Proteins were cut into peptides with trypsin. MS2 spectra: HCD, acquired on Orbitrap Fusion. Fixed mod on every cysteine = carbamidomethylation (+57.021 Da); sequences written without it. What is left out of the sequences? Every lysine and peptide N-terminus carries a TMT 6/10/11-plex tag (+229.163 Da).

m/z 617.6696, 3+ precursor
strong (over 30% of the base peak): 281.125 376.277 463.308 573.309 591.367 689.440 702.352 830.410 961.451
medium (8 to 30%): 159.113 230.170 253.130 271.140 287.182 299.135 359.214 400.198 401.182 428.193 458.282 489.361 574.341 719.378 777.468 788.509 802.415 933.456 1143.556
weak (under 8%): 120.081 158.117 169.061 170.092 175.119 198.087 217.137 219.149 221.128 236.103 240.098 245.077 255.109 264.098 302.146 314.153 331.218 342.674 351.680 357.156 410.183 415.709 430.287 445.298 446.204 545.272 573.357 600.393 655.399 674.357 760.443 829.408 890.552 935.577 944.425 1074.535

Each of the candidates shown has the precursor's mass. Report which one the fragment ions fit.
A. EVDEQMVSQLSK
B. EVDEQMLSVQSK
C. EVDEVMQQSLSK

The peptide is EVDEQMLSVQSK (B). Series b and y, matched ions: 9 for A, 12 for B and 6 for C.

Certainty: 99%
Peak identities: 230.170 is whole tag, 245.077 is DE internal, 287.182 is y3-H2O 2+, 331.218 is a1, 359.214 is b1, 376.277 is y1, 430.287 is a2, 445.298 is y2-H2O, 458.282 is b2, 463.308 is y2, 573.309 is b3, 573.357 is y3-H2O, 574.341 is y3-NH3, 591.367 is y3, 674.357 is a4, 702.352 is b4, 760.443 is y5-NH3, 777.468 is y5, 802.415 is a5, 830.410 is b5, 890.552 is y6, 933.456 is a6, 944.425 is b6-NH3, 961.451 is b6, 1074.535 is b7, 1143.556 is b8-H2O